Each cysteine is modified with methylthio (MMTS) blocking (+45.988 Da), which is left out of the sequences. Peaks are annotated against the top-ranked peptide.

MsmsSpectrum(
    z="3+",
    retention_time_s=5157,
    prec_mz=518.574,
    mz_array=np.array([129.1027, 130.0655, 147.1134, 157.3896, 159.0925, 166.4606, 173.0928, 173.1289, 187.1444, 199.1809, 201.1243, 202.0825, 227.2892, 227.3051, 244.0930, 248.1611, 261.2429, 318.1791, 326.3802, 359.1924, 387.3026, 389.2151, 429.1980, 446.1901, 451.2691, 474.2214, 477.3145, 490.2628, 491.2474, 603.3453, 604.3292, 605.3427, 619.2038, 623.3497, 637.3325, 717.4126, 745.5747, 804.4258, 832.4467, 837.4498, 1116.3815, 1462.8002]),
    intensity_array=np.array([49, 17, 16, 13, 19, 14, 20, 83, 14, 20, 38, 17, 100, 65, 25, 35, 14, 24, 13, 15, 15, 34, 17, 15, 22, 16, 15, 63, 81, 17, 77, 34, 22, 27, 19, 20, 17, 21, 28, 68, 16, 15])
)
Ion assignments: {"147.1134": "y1+", "318.1791": "y3+", "389.2151": "y4+", "490.2628": "y5+", "603.3453": "y6+", "359.1924": "y7++", "804.4258": "y8+", "129.1027": "y1-H2O+", "619.2038": "b5-H2O+", "173.0928": "a2+", "159.0925": "imm W"}
Best candidate: EACWTISNITAGNK
Est. probability: 99%
Mods: only the fixed ones
Calculated mass: 1552.7014 Da
Share of listed intensity explained: 24%
Bond coverage: 7 of 13
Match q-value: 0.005
Neutral mass: 1552.700 Da

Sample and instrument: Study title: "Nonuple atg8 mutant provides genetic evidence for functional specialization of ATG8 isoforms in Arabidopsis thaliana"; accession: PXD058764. The analysed material came from Arabidopsis thaliana. The sample: strain: Col-0; material: seedlings, 7-day-old; extract: streptavidin pull-down of biotinylated proteins, on-bead trypsin digest. Proteolysis: trypsin. Setup: Orbitrap Exploris 480, HCD.